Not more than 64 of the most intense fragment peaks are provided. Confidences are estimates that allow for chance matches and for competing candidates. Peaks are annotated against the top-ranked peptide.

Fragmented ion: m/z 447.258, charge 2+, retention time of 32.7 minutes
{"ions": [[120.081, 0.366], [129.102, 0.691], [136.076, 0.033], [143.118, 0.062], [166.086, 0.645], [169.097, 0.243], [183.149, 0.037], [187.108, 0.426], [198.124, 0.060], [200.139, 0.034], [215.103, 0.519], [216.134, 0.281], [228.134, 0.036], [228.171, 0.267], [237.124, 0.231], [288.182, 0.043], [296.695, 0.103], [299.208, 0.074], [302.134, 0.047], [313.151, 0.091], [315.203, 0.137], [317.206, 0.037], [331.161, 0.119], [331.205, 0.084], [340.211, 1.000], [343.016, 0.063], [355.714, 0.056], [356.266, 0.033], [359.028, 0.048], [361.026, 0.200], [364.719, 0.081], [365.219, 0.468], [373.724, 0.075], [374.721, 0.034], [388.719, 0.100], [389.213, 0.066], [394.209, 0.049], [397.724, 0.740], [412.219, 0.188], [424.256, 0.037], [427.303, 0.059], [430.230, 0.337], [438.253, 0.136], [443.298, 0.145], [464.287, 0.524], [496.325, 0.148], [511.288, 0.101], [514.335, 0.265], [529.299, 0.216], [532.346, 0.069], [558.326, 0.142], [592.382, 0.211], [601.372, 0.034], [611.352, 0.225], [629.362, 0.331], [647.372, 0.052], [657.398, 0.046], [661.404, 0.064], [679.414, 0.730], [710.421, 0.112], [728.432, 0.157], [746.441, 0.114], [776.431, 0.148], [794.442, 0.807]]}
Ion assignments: 120.081 imm. F; 166.086 y1; 187.108 a2; 198.124 internal SK-H2O; 200.139 internal KA; 215.103 b2; 216.134 internal SK; 228.171 internal KV; 237.124 y2; 288.182 y5-NH3²⁺; 296.695 y5²⁺; 299.208 internal VKA; 302.134 b3; 313.151 internal DSK-H2O; 315.203 internal SKV; 331.161 internal DSK; 331.205 y6-H2O²⁺; 340.211 y6²⁺; 355.714 b7-H2O²⁺; 356.266 internal KVK; 364.719 b7²⁺; 365.219 y3; 388.719 y7-H2O²⁺; 389.213 y7-NH3²⁺; 397.724 y7²⁺; 412.219 b4-H2O; 427.303 internal KVKA; 430.230 b4; 438.253 prec-H2O²⁺; 443.298 internal SKVK; 464.287 y4; 511.288 b5-H2O; 529.299 b5; 592.382 y5; 657.398 b6; 661.404 y6-H2O; 679.414 y6; 710.421 b7-H2O; 728.432 b7; 776.431 y7-H2O; 794.442 y7
Top hit: VDSKVKAF
P(correct): 99%
PTMs: none
Calculated mass: 892.5018 Da
Bonds covered: 7 of 7
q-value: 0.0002
Protein match: Motile sperm domain-containing protein 2 (MOSPD2, Q8NHP6)
Protein positions: 309-316
Organism: Homo sapiens
Order not shown by the fragments: none

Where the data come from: Organism(s): Homo sapiens. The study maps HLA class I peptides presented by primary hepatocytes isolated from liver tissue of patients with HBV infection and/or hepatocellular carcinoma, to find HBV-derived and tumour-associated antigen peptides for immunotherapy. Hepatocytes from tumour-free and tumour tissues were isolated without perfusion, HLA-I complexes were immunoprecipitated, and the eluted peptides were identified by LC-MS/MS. No protease was used to prepare these peptides. Spectra were recorded on Orbitrap Fusion Lumos using HCD fragmentation.